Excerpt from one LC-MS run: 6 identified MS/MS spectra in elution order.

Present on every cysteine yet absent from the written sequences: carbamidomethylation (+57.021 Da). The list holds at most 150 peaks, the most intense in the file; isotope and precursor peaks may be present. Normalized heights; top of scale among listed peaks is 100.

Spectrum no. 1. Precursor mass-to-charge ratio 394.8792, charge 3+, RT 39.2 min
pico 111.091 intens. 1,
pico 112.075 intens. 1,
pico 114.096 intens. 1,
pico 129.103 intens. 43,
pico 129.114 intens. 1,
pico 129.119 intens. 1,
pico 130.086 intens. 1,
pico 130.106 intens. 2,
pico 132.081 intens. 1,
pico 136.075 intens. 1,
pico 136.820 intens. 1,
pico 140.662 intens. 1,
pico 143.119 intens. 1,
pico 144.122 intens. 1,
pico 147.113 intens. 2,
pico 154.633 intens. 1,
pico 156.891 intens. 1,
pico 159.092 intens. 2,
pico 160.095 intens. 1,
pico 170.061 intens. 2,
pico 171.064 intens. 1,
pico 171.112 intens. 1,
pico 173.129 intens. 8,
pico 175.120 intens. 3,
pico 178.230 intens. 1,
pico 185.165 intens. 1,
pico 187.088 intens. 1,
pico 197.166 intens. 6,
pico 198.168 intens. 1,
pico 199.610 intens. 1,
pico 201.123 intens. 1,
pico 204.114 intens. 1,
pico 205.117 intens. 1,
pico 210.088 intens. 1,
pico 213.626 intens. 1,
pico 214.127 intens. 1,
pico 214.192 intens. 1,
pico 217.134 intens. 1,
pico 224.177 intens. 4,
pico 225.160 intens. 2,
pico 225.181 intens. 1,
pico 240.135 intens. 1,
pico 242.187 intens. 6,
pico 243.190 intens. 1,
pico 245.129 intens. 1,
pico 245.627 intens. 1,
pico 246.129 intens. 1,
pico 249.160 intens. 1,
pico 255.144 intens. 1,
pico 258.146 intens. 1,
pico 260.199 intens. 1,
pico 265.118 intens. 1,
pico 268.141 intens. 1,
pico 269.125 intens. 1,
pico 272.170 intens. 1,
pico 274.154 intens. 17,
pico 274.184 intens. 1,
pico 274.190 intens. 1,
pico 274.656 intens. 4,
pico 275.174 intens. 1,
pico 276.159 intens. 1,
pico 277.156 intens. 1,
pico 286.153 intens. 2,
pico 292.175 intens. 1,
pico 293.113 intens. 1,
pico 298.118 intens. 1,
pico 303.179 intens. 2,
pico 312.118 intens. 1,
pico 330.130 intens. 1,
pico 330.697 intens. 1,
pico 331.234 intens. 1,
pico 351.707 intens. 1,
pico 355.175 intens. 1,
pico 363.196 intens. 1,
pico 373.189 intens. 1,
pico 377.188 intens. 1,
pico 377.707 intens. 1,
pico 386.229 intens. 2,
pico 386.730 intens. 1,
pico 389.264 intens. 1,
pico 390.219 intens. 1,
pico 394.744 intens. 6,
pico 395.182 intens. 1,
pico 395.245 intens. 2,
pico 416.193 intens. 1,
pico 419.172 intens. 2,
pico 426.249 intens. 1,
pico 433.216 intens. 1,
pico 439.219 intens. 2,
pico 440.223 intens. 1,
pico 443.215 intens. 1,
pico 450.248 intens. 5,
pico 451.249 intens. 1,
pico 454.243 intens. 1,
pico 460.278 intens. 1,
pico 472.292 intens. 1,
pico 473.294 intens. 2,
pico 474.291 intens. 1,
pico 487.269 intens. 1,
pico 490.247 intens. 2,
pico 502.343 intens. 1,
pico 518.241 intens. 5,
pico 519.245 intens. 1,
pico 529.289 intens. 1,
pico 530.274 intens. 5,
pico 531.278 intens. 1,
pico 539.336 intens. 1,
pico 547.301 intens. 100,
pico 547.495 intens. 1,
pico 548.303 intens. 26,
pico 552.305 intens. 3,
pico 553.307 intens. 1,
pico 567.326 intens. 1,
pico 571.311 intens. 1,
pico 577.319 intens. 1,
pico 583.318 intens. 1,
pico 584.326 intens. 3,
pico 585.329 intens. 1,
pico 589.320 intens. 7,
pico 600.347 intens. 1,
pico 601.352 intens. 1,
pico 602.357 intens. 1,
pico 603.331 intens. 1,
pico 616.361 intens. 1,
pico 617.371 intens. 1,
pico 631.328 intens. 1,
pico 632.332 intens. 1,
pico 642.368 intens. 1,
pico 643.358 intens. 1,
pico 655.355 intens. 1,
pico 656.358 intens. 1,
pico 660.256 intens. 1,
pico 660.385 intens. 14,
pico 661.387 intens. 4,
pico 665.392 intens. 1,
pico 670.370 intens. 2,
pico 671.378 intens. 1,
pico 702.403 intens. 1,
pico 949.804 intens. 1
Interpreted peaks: 147.113 is y1 +K | 276.159 is y2 +E | 439.219 is y3 +Y | 552.305 is y4 +L | 665.392 is y5 +I | 419.172 is b3 +M(ox)RD | 210.088 is b3++ | 518.241 is b4 +V | 631.328 is b5 +I | 454.243 is b7++ +LY | 129.103 is y1-H2O | 130.086 is y1-NH3 | 258.146 is y2-H2O | 268.141 is y4-NH3++ | 355.175 is b3-CH4SO | 567.326 is b5-CH4SO | 490.247 is a4 | 603.331 is a5 | 129.114 is immonium R | 136.075 is immonium Y | 440.223 is y3 isotope | 519.245 is b4 isotope | 553.307 is y4 isotope | 632.332 is b5 isotope
Candidates:
  M(ox)RDVILYEK - highly likely, 90%
Modifications: oxidation on M1
Precursor mass error: +3.7 ppm
Share of listed intensity explained: 19%
Bond coverage: 6 of 8

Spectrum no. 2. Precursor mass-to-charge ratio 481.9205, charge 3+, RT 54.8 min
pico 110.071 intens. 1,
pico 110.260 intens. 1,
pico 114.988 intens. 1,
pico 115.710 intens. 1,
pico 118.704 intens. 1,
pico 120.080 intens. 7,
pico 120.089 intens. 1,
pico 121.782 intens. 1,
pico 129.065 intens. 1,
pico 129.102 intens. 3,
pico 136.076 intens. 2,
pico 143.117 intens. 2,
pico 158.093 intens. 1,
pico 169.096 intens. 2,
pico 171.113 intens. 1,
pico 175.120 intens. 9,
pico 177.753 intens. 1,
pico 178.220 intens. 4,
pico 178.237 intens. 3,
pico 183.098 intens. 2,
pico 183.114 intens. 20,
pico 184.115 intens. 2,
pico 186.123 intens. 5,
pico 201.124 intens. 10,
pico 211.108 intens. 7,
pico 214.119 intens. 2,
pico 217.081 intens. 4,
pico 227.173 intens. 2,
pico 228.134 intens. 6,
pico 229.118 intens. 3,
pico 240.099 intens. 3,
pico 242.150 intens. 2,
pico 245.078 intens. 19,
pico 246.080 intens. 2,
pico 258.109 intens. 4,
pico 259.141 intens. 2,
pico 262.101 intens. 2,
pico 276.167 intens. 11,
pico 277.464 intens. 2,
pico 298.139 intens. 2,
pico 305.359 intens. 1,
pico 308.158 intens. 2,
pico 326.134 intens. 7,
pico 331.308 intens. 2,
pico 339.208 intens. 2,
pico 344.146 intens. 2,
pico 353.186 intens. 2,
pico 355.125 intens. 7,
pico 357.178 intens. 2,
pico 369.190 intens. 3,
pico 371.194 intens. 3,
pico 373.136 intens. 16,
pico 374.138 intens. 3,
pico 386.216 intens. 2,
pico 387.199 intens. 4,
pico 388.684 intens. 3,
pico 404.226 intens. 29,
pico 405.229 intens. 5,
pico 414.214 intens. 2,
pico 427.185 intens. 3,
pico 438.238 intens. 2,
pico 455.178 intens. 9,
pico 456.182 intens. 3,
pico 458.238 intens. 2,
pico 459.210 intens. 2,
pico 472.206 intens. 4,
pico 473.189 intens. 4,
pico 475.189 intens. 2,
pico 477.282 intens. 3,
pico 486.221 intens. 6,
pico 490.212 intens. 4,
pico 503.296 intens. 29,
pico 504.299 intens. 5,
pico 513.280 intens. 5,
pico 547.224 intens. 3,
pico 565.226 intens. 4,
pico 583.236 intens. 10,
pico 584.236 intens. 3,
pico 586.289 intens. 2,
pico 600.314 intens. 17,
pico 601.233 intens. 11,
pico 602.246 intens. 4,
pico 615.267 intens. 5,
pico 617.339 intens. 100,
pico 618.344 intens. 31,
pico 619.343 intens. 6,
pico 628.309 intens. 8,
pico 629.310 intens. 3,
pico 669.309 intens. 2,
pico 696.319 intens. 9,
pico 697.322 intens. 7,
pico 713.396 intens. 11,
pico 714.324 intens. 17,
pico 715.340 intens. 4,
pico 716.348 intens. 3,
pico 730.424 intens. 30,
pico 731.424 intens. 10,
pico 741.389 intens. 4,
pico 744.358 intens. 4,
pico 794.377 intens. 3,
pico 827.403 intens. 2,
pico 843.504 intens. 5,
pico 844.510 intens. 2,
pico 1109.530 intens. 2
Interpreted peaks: 175.120 is y1 +R | 276.167 is y2 +T | 404.226 is y3 +Q | 503.296 is y4 +V | 617.339 is y5 +N | 730.424 is y6 +L | 843.504 is y7 +L | 229.118 is b2 +EV | 344.146 is b3 +D | 473.189 is b4 +E | 714.324 is b6 +QL | 158.093 is y1-NH3 | 259.141 is y2-NH3 | 386.216 is y3-H2O | 387.199 is y3-NH3 | 600.314 is y5-NH3 | 713.396 is y6-NH3 | 477.282 is y8-H2O++ | 211.108 is b2-H2O | 326.134 is b3-H2O | 455.178 is b4-H2O | 583.236 is b5-H2O | 696.319 is b6-H2O | 201.124 is a2 | 186.123 is internal NV-CO | 214.119 is internal NV | 217.081 is internal DE-CO | 228.134 is internal LN | 240.099 is internal EQ-H2O | 242.150 is internal QL | 245.078 is internal DE | 258.109 is internal EQ | 353.186 is internal EQL-H2O | 355.125 is internal DEQ-H2O | 371.194 is internal EQL | 373.136 is internal DEQ | 472.206 is internal VDEQ | 486.221 is internal DEQL | 246.080 is internal DE isotope | 374.138 is internal DEQ isotope | 405.229 is y3 isotope | 456.182 is b4-H2O isotope | 504.299 is y4 isotope | 584.236 is b5-H2O isotope | 618.344 is y5 isotope | 619.343 is y5 2nd isotope | 697.322 is b6-H2O isotope | 731.424 is y6 isotope | 844.510 is y7 isotope
Candidates:
  EVDEQLLNVQTR - almost certain, 99%
Modifications: none
Precursor mass error: +2.2 ppm
Share of listed intensity explained: 75%
Bond coverage: 10 of 11

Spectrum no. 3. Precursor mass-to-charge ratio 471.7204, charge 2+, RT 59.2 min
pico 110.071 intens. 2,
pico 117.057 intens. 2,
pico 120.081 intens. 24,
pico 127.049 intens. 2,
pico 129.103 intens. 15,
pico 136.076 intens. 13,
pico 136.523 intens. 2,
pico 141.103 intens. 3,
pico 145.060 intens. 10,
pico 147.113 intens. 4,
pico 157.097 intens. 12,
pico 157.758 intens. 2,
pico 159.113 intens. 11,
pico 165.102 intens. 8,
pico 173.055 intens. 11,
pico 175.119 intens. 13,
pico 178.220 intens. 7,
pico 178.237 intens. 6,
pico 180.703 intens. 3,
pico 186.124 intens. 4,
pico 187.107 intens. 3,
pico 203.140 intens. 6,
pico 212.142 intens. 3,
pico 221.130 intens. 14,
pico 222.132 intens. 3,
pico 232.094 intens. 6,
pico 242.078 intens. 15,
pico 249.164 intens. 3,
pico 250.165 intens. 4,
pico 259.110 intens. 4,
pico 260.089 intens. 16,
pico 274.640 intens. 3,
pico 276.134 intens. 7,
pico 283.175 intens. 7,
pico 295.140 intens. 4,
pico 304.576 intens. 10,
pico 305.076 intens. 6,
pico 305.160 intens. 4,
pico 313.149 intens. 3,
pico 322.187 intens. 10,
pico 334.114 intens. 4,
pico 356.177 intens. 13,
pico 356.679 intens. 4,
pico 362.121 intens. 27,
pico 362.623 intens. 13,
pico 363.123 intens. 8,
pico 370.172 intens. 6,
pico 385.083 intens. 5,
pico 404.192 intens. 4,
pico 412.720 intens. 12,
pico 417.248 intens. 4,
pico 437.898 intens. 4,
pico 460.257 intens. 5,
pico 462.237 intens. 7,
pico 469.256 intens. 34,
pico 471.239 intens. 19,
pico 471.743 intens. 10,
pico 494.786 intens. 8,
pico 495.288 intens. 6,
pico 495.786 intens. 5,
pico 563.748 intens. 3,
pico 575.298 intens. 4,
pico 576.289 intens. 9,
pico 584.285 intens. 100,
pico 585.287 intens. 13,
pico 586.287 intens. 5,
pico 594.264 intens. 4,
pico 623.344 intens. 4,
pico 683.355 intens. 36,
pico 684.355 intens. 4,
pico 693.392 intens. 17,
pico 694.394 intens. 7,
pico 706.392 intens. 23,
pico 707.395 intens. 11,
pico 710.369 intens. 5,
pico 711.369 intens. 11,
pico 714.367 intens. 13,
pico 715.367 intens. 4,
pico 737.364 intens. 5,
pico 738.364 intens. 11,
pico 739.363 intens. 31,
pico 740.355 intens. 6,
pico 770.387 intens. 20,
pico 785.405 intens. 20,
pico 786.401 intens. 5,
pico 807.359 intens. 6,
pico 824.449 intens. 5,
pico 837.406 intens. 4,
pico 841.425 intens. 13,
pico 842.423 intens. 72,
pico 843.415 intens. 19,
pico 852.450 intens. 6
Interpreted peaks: 175.119 is y1 +R | 322.187 is y2 +F | 469.256 is y3 +F | 584.285 is y4 +D | 683.355 is y5 +V | 770.387 is y6 +S | 173.055 is b2 +DG | 260.089 is b3 +S | 305.160 is y2-NH3 | 242.078 is b3-H2O | 145.060 is a2 | 232.094 is a3 | 120.081 is immonium F | 585.287 is y4 isotope | 586.287 is y4 2nd isotope | 684.355 is y5 isotope
Candidates:
  DGSVDFFR - almost certain, 99%
Modifications: none
Precursor mass error: +2.1 ppm
Share of listed intensity explained: 33%
Bond coverage: 6 of 7

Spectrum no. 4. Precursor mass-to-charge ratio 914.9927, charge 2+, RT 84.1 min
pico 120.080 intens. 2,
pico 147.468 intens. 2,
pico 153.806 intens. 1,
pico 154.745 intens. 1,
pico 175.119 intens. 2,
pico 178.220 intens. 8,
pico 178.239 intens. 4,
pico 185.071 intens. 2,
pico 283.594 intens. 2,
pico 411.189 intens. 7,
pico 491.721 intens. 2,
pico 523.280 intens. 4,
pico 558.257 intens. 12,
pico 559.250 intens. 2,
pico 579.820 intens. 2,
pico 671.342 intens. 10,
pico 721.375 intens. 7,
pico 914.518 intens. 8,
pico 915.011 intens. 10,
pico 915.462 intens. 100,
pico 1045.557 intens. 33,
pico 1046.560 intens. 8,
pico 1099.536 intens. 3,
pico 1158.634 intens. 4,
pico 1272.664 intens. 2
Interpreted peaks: 175.119 is y1 +R | 721.375 is y6 | 1045.557 is y10 | 523.280 is y10++ | 1158.634 is y11 +L | 579.820 is y11++ | 411.189 is b4 | 558.257 is b5 +F | 671.342 is b6 +L | 120.080 is immonium F | 1046.560 is y10 isotope
Candidates:
  (pyro)-QGEIFLLPAGVPHSPQR - highly likely, 90%
Modifications: cyclisation to pyroglutamate on the N-terminus
Precursor mass error: +4.2 ppm
Share of listed intensity explained: 38%
Bond coverage: 6 of 16

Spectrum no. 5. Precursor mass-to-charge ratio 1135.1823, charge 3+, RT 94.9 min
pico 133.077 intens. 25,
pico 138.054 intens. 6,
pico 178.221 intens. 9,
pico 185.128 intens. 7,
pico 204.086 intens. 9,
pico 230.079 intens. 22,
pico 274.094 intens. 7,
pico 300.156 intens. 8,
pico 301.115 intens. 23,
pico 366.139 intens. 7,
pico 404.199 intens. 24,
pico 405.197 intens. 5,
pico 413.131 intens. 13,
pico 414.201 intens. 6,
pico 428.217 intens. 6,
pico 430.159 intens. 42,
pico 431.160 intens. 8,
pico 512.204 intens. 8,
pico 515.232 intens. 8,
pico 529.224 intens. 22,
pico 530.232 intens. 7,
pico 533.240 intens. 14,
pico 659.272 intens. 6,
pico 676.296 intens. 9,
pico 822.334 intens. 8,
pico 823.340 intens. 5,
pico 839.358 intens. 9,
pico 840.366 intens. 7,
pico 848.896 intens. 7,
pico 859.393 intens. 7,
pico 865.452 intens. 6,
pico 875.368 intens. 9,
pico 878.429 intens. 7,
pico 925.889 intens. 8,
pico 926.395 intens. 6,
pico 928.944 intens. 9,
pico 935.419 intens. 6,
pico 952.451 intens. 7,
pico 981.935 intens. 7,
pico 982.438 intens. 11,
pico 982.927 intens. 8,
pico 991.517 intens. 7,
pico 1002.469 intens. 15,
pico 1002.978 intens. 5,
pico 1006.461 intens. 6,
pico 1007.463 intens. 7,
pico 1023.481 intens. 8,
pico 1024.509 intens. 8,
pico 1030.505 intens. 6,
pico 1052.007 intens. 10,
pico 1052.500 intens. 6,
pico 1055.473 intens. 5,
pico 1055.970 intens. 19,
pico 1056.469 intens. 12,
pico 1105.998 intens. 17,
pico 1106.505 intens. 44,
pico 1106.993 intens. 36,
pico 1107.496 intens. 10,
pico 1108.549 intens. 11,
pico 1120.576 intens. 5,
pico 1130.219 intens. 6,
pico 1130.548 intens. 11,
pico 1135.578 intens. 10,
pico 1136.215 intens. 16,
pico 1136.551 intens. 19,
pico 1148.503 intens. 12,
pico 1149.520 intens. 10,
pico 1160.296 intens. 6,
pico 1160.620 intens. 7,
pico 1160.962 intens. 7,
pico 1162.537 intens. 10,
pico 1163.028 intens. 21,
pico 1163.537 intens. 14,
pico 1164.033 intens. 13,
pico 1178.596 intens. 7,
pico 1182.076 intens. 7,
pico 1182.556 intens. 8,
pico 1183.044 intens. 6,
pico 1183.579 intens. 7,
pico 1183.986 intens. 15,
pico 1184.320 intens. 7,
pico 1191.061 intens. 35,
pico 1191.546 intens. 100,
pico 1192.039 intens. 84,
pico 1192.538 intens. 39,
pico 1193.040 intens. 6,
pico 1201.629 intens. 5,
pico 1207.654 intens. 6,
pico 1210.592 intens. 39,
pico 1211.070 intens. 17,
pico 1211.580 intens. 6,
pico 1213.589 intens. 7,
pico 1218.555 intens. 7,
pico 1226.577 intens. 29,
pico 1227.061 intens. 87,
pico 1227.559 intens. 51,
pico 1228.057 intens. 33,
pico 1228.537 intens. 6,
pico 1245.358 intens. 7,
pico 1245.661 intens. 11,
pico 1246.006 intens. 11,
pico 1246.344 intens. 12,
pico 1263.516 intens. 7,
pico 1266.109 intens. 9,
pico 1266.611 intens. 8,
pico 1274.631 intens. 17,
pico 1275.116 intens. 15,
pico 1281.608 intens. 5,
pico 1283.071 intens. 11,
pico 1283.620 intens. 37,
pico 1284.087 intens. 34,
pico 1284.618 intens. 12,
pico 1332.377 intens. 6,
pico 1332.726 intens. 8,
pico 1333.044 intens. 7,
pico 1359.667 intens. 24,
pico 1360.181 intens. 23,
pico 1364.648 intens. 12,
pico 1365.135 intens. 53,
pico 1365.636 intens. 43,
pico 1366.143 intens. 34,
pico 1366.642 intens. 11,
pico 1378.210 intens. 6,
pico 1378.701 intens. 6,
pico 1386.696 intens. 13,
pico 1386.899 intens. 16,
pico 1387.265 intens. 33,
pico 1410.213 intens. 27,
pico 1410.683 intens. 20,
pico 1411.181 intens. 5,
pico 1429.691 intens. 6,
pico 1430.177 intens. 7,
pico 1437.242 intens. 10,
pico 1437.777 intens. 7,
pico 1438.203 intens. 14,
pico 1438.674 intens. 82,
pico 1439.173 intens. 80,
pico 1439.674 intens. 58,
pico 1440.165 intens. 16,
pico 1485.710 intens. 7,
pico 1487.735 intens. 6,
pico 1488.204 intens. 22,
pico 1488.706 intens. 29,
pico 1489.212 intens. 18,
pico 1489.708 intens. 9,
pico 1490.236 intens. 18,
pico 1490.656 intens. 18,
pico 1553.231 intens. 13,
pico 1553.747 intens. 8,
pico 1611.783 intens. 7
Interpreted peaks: 404.199 is y3 +PCK | 533.240 is y4 +E | 1148.503 is y9 | 1263.516 is y10 +D | 981.935 is y17++ | 1055.473 is y18++ +F | 1105.998 is y19++ +T | 1162.537 is y20++ +L | 1191.061 is y21++ +G | 1226.577 is y22++ +A | 1364.648 is y24++ +YL | 230.079 is b2 +DN | 301.115 is b3 +A | 430.159 is b4 +E | 529.224 is b5 +V | 676.296 is b6 +F | 839.358 is b7 +Y | 952.451 is b8 +L | 1023.481 is b9 +A | 515.232 is y4-H2O | 413.131 is b4-NH3 | 512.204 is b5-NH3 | 659.272 is b6-NH3 | 822.334 is b7-NH3 | 935.419 is b8-NH3 | 1006.461 is b9-NH3 | 300.156 is internal AEV | 414.201 is internal NAEV | 431.160 is b4 isotope | 530.232 is b5 isotope | 823.340 is b7-NH3 isotope | 840.366 is b7 isotope | 982.438 is y17++ isotope | 1007.463 is b9-NH3 isotope
Candidates:
  DNAEVFYLAGLTFLTNANADDTRENDEPCK - highly likely, 90%
Modifications: only the fixed ones
Precursor mass error: -1.7 ppm
Share of listed intensity explained: 18%
Bond coverage: 16 of 29

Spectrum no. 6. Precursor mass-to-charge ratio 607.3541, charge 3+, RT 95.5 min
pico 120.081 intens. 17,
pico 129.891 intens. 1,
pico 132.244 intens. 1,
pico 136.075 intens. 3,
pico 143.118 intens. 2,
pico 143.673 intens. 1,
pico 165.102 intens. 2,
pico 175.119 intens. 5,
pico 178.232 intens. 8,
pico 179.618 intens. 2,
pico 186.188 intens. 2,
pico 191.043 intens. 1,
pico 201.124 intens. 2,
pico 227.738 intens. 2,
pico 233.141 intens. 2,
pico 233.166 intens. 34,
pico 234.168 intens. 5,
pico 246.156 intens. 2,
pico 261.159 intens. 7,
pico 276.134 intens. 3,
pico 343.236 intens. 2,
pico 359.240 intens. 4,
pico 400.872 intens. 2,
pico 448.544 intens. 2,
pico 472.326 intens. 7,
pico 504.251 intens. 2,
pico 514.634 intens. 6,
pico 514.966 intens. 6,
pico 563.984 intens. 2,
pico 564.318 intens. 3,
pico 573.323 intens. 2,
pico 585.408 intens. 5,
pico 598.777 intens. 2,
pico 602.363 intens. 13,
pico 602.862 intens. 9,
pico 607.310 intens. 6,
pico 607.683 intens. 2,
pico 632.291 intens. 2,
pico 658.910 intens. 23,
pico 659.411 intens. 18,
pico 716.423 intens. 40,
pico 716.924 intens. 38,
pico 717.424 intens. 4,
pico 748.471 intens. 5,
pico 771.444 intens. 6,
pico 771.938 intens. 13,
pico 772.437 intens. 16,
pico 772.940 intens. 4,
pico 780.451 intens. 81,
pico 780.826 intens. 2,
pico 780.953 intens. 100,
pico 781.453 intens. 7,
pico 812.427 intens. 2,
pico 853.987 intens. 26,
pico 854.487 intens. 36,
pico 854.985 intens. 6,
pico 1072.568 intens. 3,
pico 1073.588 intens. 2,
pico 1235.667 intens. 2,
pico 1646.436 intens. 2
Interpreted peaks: 175.119 is y1 +R | 246.156 is y2 +A | 359.240 is y3 +L | 472.326 is y4 +L | 585.408 is y5 +L | 748.471 is y6 +Y | 602.363 is y10++ | 658.910 is y11++ +L | 716.423 is y12++ +D | 780.451 is y13++ +Q | 853.987 is y14++ +F | 261.159 is b2 +LF | 504.251 is b4 +QD | 1072.568 is b9 | 771.444 is y13-H2O++ | 771.938 is y13-NH3++ | 233.166 is a2 | 276.134 is internal FQ | 120.081 is immonium F | 136.075 is immonium Y | 234.168 is a2 isotope | 602.862 is y10++ isotope | 659.411 is y11++ isotope | 716.924 is y12++ isotope | 717.424 is y12++ 2nd isotope | 772.437 is y13-NH3++ isotope | 772.940 is y13-NH3++ 2nd isotope | 780.953 is y13++ isotope | 781.453 is y13++ 2nd isotope | 854.487 is y14++ isotope | 854.985 is y14++ 2nd isotope
Candidates:
  LFQDLGRLEYLLLAR - almost certain, 99%
Modifications: none
Precursor mass error: +2.7 ppm
Share of listed intensity explained: 88%
Bond coverage: 11 of 14

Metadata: Digestion was done with trypsin. Spectra were acquired by HCD fragmentation; the instrument was Orbitrap Fusion Lumos.